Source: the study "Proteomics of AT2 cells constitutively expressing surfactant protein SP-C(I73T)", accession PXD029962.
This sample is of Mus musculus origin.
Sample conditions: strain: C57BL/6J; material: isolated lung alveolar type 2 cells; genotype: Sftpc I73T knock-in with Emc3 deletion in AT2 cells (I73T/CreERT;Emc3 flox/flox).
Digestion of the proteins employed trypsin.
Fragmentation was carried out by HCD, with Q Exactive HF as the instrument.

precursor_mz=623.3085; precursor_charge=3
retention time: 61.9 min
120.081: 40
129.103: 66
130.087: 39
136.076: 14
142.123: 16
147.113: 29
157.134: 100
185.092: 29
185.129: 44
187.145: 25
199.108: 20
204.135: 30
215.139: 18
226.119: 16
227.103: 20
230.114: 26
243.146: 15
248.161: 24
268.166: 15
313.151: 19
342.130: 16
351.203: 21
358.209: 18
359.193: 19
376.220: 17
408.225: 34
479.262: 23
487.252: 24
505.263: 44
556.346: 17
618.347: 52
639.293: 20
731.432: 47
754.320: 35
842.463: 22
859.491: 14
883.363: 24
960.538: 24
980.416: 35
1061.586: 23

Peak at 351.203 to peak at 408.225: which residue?
A difference of 57.022 is observed; it matches glycine (G), residue mass 57.021.

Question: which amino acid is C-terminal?
K, lysine.

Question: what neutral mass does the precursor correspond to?
From (m/z − 1.00728) × 3 we get 1866.904 Da.

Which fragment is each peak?
147.113 -> y1 +K | 204.135 -> y2 +G | 351.203 -> y3 +F | 408.225 -> y4 +G | 479.262 -> y5 +A | 639.293 -> y6 +C(cam) | 754.320 -> y7 +D | 883.363 -> y8 +E | 980.416 -> y9 +P | 215.139 -> b2 +IT | 556.346 -> b5 +NKV | 129.103 -> y1-H2O | 130.087 -> y1-NH3 | 187.145 -> a2 | 342.130 -> int(PED) | 120.081 -> immonium F

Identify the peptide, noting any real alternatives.
ITNKVFANPEDC(cam)AGFGK
Confidence in the match: 99%
Close rivals: none in contention

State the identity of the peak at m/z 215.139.
The ion at m/z 215.139 is b2, corresponding to the first 2 residues (IT), charge 1+.

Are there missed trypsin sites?
1 altogether: after K4.

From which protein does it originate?
Microsomal glutathione S-transferase 1 (Mgst1, Q91VS7), residues 39 to 55.